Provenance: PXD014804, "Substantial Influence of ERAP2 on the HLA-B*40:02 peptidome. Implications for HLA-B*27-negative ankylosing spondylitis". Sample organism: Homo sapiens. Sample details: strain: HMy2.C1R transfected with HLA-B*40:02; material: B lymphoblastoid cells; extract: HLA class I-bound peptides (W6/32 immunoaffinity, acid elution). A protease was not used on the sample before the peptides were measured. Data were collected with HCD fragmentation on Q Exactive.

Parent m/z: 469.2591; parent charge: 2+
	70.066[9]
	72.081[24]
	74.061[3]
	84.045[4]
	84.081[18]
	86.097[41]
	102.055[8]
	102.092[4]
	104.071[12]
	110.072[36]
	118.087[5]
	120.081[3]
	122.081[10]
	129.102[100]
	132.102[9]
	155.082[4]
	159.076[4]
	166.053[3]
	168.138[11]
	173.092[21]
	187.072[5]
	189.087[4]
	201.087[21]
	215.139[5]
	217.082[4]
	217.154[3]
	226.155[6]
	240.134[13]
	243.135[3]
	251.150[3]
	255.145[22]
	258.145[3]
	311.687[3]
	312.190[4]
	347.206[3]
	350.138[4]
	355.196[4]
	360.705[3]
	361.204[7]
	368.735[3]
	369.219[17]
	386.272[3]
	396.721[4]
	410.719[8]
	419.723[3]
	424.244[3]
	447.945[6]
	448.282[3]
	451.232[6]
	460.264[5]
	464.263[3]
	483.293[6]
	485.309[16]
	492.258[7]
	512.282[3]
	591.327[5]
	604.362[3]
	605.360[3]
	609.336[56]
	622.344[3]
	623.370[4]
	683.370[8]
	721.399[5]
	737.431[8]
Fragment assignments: y1 +V (118.087), y2 +H (255.145), y5 +SGI (512.282), y6 +P (609.336), y7 +K (737.431), y7^2 (369.219), b2 +AE (201.087), b7 (683.370), b8^2 +H (410.719), y6-H2O (591.327), y7-NH3^2 (360.705), a2 (173.092), int. KP (226.155), int. EK-H2O (240.134), int. IH (251.150), int. EK (258.145), int. EKP (355.196), int. PSGIH (492.258), immonium P (70.066), immonium V (72.081), immonium E-H2O (84.045), immonium K-NH3 (84.081), immonium L/I (86.097), immonium E (102.055), immonium H (110.072)
Likeliest peptide: AEKPSGIHV (confident)
Modifications: none
Calculated monoisotopic mass: 936.5029 Da
Precursor mass error: +0.8 ppm
Intensity explained: 55%
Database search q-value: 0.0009
From protein: DBH-like monooxygenase protein 1 (MOXD1, Q6UVY6)
Location: 375-383
Residues whose order the peaks leave open: A1-E2, S5-I7